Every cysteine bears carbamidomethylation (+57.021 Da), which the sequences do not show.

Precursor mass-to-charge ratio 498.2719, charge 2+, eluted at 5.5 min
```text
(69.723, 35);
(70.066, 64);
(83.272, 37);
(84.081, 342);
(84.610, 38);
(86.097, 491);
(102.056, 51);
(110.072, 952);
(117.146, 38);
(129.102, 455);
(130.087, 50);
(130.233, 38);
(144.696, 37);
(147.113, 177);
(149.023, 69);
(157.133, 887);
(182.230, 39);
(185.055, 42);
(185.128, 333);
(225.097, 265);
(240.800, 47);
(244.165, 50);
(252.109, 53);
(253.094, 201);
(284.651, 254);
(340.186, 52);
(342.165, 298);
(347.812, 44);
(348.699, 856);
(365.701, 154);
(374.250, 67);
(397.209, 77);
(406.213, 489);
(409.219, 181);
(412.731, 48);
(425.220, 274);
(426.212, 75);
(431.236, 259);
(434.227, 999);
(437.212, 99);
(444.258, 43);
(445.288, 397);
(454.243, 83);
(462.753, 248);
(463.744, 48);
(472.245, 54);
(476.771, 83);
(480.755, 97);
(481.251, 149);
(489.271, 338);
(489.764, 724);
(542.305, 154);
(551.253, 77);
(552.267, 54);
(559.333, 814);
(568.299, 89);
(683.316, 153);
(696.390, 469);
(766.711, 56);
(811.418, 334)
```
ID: ALDHNAARK (0.99)
Chemical formula: C41H70N16O13 | Backbone bonds with an ion: 7 of 8 | Protein match: AT-rich interactive domain-containing protein 1B (ARID1B, Q8NFD5) | Location: 1780-1788 | Residues whose order the peaks leave open: A7-R8
Annotated peaks:
147.11 → y1
374.25 → y3
445.29 → y4
559.33 → y5
696.39 → y6
348.70 → y6²⁺
811.42 → y7
406.21 → y7²⁺
462.75 → y8²⁺
185.13 → b2
437.21 → b4
551.25 → b5
425.22 → b8²⁺
129.10 → y1-H2O
130.09 → y1-NH3
542.31 → y5-NH3
340.19 → y6-NH3²⁺
397.21 → y7-H2O²⁺
454.24 → y8-NH3²⁺
157.13 → a2
409.22 → a4
489.27 → p-H2O²⁺
489.76 → p-NH3²⁺
225.10 → DH-CO internal
252.11 → HN internal
253.09 → DH internal
84.08 → imm(K-NH3)
86.10 → imm(L/I)
110.07 → imm(H)

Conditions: Taxonomy: Homo sapiens. The proteins were cleaved with trypsin. Ions fragmented via HCD.